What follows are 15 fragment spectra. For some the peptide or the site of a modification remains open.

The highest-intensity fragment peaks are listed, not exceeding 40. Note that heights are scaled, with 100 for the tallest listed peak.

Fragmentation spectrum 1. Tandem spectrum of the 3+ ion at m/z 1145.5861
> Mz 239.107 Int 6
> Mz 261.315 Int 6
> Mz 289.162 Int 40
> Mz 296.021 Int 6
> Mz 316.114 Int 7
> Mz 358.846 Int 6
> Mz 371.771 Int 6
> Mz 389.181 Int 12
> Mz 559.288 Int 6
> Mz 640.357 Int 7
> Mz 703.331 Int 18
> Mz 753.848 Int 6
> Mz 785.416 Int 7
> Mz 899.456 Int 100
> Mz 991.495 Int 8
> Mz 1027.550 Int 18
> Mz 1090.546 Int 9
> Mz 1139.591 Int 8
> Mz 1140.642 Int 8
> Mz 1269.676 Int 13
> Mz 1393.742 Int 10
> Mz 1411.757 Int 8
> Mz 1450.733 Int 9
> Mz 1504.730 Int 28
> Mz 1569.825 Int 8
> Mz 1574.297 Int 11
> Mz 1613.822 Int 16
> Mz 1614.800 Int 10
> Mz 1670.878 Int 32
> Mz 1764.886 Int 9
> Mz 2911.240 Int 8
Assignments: y_2 (289.162), y_6 (703.331), y_8 (899.456), y_9 (1027.550), y_10 (1140.642), y_11 (1269.676), y_13 (1411.757), y_15 (1569.825), y_15++ (785.416), y_16 (1670.878), b_8 (991.495), b_9 (1090.546), b_13 (1504.730), b_15 (1764.886), y_13-H2O (1393.742), b_27-H2O++ (1450.733), precursor-H2O+++ (1139.591), internal ADE (316.114)
Possible sequences:
1. NISRDELYVADEVFLTGTAAEIKPVGEIDNR [0.90]

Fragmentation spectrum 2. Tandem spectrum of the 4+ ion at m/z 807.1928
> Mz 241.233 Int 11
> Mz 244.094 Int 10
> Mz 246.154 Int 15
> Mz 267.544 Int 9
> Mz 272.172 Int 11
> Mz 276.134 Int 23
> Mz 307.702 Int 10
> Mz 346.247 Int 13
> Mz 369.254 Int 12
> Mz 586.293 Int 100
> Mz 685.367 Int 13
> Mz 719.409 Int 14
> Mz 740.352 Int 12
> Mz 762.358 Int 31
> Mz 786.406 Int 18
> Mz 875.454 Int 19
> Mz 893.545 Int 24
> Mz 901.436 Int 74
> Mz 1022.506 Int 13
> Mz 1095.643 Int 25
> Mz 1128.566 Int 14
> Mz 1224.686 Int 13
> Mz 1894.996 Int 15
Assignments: y_3 (346.247), y_8 (893.545), y_10 (1095.643), y_11 (1224.686), b_4 (369.254)
Possible sequences:
1. VIVGLEDLSYNKIIVDTEETTGTLLYKAK [0.60]

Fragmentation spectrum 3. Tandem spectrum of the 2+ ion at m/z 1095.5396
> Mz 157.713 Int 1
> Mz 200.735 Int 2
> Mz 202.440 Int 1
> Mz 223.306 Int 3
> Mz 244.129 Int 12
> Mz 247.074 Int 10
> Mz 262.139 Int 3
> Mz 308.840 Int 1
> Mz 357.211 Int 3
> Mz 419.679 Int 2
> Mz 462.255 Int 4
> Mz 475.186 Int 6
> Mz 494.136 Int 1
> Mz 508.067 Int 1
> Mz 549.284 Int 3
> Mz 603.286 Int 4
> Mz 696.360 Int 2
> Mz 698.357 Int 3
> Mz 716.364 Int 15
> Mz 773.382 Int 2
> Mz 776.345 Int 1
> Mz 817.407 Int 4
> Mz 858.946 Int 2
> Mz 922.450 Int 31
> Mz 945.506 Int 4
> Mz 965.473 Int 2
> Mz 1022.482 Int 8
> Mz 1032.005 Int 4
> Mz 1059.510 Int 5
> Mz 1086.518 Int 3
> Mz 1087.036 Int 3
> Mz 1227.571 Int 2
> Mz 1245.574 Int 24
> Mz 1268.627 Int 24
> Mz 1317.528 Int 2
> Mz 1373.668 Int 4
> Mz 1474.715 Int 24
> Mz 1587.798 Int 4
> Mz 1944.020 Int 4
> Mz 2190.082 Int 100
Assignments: y_2 (262.139), y_4 (462.255), y_5 (549.284), y_6 (696.360), y_8 (922.450), y_9 (1059.510), y_11 (1245.574), y_12 (1373.668), y_13 (1474.715), y_14 (1587.798), y_17 (1944.020), b_2 (247.074), b_4 (475.186), b_5 (603.286), b_6 (716.364), b_7 (817.407), b_8 (945.506), b_11 (1268.627), b_18++ (1022.482), y_2-H2O (244.129), y_11-H2O (1227.571), b_6-H2O (698.357), precursor-NH3++ (1087.036), precursor (2190.082), internal IDK (357.211)
Possible sequences:
1. MDIDKITKGEHPEFSTVDK [0.99]

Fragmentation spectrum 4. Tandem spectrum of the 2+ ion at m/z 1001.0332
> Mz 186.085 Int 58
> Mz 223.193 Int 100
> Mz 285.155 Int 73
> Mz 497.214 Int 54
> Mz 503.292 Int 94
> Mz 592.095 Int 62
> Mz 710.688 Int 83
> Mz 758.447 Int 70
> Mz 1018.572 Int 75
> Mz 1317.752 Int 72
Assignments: y_5 (503.292), y_8 (758.447), y_10 (1018.572), y_12 (1317.752), b_2 (186.085), b_3 (285.155)
Possible sequences:
1. NAVVNDAWLM[Oxidation]LAAIGAVTR [0.90]

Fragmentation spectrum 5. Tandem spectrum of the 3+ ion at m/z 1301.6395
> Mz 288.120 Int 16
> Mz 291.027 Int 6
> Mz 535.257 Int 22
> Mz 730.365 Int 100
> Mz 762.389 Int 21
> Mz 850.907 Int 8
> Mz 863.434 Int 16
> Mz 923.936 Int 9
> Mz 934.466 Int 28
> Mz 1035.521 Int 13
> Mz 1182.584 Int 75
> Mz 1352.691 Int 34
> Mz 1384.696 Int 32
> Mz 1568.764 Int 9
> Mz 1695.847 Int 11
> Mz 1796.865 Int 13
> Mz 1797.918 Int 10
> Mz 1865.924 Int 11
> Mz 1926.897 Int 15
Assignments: y_4 (535.257), y_6 (762.389), y_7 (863.434), y_8 (934.466), y_9 (1035.521), y_10 (1182.584), y_12 (1352.691), y_16 (1695.847), y_17 (1796.865), b_7 (730.365), b_14 (1384.696), b_17-NH3++ (850.907), b_18-H2O++ (923.936), internal ETG (288.120)
Possible sequences:
1. ARGSAWTPTTGNAITMTFIETGANTGIFTATNIEMQK [0.90]

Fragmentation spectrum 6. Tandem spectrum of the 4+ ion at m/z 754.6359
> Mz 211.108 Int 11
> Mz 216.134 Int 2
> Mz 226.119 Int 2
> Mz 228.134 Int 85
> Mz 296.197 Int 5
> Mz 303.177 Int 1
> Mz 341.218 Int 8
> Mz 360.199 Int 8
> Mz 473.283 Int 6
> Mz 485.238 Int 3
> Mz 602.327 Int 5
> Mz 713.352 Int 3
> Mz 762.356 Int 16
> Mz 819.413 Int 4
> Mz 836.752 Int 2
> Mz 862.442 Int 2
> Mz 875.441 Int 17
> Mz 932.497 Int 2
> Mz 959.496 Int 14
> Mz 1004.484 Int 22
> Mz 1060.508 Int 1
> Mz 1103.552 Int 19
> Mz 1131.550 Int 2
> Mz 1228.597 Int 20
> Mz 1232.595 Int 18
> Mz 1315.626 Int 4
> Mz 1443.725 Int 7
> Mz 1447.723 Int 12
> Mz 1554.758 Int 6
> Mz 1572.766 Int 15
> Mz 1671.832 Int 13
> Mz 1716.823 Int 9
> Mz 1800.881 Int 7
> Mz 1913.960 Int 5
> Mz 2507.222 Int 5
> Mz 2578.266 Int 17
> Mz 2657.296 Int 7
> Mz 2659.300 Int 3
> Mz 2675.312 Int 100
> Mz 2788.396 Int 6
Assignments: y_3 (303.177), y_4 (360.199), y_5 (473.283), y_6 (602.327), y_7 (762.356), y_8 (875.441), y_9 (1004.484), y_10 (1103.552), y_11 (1232.595), y_13 (1447.723), y_16 (1716.823), y_23 (2507.222), y_24 (2578.266), y_25 (2675.312), y_26 (2788.396), b_2 (228.134), b_3 (341.218), y_25-H2O (2657.296), b_2-NH3 (211.108), b_16-H2O++ (819.413), internal SK (216.134), internal PAG (226.119), internal PGDSK (485.238)
Possible sequences:
1. LNIPAGTSIRFEPGDSKEVELC[Carbamidomethyl]EIGGAR [0.99]

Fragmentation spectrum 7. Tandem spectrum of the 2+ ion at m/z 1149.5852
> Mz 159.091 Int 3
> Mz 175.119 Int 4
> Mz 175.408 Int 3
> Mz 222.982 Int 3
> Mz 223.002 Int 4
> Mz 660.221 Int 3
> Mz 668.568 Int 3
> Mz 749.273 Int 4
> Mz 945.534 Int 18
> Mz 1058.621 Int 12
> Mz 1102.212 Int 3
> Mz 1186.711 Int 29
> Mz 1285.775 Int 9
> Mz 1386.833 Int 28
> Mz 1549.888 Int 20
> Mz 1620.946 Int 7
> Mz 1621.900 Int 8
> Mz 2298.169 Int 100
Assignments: y_1 (175.119), y_9 (945.534), y_10 (1058.621), y_11 (1186.711), y_12 (1285.775), y_13 (1386.833), y_14 (1549.888), y_15 (1620.946), b_8 (749.273), b_7-H2O (660.221), precursor (2298.169)
Possible sequences:
1. MSSDDAAAYTVKLSESVLAAIR [0.90]

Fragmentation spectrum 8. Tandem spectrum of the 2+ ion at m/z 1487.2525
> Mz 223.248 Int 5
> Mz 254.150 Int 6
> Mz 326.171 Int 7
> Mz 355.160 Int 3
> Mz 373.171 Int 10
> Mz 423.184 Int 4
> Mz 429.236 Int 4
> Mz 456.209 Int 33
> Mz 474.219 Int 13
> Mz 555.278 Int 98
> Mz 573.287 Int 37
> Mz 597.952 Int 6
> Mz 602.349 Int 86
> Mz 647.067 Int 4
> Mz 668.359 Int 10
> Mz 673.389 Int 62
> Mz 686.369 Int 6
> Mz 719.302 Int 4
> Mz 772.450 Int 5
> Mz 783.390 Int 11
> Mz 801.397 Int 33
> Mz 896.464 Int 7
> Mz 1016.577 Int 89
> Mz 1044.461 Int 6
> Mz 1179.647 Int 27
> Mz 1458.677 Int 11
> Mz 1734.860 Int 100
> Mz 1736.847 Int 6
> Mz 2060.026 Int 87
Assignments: y_6 (602.349), y_7 (673.389), y_8 (772.450), y_10 (1016.577), y_11 (1179.647), y_16 (1734.860), y_19 (2060.026), b_4 (373.171), b_5 (474.219), b_6 (573.287), b_7 (686.369), b_8 (801.397), b_4-H2O (355.160), b_5-H2O (456.209), b_6-H2O (555.278), b_7-H2O (668.359), b_8-H2O (783.390), b_9-H2O (896.464), internal DIP (326.171), internal TVID (429.236)
Possible sequences:
1. SDVATVIDIPIDPDEDVYPFVAPGTSLK [0.90]

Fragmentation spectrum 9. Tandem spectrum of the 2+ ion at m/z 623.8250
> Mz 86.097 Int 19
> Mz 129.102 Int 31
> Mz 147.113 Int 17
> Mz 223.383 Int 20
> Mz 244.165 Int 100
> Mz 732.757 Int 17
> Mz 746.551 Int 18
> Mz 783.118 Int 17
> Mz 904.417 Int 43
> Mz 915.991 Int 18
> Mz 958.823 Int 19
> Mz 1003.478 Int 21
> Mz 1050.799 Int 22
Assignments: y_1 (147.113), y_2 (244.165), b_7 (904.417), b_8 (1003.478), y_1-H2O (129.102), imm. L/I (86.097)
Possible sequences:
1. LDQFREDVPK [0.90]

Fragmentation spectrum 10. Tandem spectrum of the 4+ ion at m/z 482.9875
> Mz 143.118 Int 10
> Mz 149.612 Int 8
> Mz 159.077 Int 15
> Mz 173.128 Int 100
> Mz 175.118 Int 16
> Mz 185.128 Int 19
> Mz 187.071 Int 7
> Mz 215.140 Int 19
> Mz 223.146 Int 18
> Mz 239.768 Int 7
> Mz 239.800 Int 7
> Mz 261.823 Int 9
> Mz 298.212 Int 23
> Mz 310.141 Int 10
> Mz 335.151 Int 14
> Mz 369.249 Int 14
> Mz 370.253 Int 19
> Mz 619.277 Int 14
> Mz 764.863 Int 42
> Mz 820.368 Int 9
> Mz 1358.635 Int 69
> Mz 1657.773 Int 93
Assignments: y_1 (175.118), y_2 (335.151), y_4 (619.277), y_4++ (310.141), y_10 (1358.635), y_12++ (764.863), y_13 (1657.773), b_2 (159.077), internal EG (187.071)
Possible sequences:
1. ASIEGIPREDLEHFC[Carbamidomethyl]R [0.90]

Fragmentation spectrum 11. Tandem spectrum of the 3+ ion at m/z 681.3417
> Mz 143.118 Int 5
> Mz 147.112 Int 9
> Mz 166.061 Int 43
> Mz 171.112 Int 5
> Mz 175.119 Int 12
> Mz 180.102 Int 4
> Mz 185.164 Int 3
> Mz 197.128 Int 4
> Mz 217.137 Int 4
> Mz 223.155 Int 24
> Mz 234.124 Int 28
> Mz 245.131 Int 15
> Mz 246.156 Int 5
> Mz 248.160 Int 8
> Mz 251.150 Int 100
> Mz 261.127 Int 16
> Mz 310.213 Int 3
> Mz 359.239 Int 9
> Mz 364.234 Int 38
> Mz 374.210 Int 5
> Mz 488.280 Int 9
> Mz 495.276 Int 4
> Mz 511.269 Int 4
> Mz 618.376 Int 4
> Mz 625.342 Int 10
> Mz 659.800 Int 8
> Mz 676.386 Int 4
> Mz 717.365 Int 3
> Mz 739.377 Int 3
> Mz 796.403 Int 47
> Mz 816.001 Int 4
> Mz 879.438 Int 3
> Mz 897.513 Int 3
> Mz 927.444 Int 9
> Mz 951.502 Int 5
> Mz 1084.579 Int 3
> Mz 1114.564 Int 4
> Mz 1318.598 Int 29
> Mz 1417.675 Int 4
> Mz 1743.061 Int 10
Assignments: y_1 (175.119), y_2 (246.156), y_3 (359.239), y_4 (488.280), y_5 (625.342), y_6 (739.377), y_7 (796.403), y_8 (927.444), y_12 (1318.598), y_12++ (659.800), y_13 (1417.675), b_2 (251.150), b_3 (364.234), b_4 (511.269), b_9 (951.502), b_10 (1114.564), a_2 (223.155), internal LM[Oxidation] (261.127), internal LM[Oxidation]L (374.210)
Possible sequences:
1. IHLM[Oxidation]LVGGNYMGNHELAR selected as M+1 [0.90]

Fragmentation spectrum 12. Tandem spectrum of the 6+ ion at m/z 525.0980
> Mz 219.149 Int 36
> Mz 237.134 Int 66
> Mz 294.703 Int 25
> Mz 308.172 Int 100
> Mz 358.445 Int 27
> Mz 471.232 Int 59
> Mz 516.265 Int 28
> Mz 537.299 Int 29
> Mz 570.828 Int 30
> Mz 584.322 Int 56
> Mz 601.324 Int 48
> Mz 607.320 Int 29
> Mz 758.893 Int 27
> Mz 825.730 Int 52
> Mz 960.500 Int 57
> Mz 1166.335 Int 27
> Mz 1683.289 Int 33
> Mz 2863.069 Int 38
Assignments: y_8 (960.500), y_9++ (537.299), b_2 (237.134), b_3 (308.172), b_4 (471.232), b_5 (584.322)
Possible sequences:
1. VHAYLPTC[Carbamidomethyl]MDVKEGDEVKIAEC[Carbamidomethyl]RPLSK [0.60]

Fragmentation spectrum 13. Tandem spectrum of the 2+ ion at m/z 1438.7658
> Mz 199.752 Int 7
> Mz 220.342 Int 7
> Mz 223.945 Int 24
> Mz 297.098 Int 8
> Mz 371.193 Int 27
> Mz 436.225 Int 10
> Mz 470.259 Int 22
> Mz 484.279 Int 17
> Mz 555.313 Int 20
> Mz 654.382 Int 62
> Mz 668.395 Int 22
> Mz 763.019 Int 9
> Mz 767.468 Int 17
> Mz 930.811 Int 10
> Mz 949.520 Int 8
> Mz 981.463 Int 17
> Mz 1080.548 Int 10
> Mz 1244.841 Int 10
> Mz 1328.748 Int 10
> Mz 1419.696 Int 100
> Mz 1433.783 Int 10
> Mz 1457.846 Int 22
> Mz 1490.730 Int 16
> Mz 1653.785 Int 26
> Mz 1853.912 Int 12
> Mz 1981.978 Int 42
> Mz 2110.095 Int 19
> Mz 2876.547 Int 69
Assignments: y_4 (436.225), y_9 (981.463), y_10 (1080.548), y_14 (1419.696), y_15 (1490.730), y_16 (1653.785), y_18 (1853.912), y_20 (1981.978), y_21 (2110.095), b_4 (371.193), b_5 (470.259), b_7 (654.382), b_8 (767.468), b_15 (1457.846)
Possible sequences:
1. VAAEVIALKGATVYAPGNAVATMIESMAK [0.90]

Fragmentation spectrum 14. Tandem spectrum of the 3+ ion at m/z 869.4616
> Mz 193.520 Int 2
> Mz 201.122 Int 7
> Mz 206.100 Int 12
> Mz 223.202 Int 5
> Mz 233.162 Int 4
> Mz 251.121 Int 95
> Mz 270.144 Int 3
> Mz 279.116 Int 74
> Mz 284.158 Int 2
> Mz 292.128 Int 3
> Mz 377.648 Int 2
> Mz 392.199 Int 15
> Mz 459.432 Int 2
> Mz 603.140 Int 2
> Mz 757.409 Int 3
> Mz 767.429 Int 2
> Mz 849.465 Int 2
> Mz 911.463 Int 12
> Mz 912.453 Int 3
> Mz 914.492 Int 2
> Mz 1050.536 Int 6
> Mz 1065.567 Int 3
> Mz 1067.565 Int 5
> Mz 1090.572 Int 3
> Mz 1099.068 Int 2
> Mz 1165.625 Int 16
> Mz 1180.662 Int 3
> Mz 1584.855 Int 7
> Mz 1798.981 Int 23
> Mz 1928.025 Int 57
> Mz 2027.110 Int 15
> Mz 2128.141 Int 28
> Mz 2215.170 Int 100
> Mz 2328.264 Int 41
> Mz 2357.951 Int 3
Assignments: y_8 (1067.565), y_9 (1180.662), y_12 (1584.855), y_13++ (849.465), y_14 (1798.981), y_15 (1928.025), y_16 (2027.110), y_17 (2128.141), y_18 (2215.170), y_19 (2328.264), b_2 (279.116), b_3 (392.199), y_8-NH3 (1050.536), a_2 (251.121), internal IS (201.122), internal YQ (292.128)
Possible sequences:
1. MFISTVETIYQIIPYYEALRR [0.99]

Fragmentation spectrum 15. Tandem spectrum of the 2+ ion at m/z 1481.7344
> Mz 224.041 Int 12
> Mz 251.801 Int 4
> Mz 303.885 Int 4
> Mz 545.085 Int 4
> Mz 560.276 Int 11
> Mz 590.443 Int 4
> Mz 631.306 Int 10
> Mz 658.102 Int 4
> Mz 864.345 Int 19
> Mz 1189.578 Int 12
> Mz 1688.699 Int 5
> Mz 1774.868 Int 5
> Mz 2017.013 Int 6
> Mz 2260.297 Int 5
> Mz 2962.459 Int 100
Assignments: y_4 (560.276), y_5 (631.306), b_7 (864.345), b_10 (1189.578), precursor (2962.459)
Possible sequences:
1. [Acetyl]-SGQRDYDIIVAGGGLAGMIVGTSAAYYSK [0.60]

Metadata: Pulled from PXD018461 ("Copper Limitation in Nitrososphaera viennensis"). Species sampled: Nitrososphaera viennensis EN76. The digest was prepared with trypsin. Acquired on Q Exactive Plus. Note that fragments of known charge are reported as if singly charged.